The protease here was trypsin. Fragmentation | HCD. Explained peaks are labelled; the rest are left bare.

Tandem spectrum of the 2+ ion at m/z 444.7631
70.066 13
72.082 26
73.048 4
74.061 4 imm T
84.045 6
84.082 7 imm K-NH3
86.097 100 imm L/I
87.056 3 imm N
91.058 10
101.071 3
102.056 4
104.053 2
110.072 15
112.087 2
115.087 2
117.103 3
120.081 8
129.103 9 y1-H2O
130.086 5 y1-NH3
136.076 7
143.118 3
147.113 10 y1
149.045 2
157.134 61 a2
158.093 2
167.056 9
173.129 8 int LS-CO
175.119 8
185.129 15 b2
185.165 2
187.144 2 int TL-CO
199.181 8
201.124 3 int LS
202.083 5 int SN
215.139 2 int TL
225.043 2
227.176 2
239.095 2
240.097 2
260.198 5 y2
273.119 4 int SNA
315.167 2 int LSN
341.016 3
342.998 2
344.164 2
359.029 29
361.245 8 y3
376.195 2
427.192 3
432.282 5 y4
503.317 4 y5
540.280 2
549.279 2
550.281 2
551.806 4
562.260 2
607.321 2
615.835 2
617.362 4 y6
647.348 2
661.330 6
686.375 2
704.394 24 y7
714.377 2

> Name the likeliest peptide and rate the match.
ALSNAATLK
Estimated confidence: 0.99
Competing matches: nothing close

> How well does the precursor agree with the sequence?
m/z calculated: 444.7611. Resulting error: +4.5 ppm.

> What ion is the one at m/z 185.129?
That peak, m/z 185.129, is b2: the first 2 residues (AL), charge 1+.

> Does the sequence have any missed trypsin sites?
Count: 0.

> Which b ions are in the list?
b2.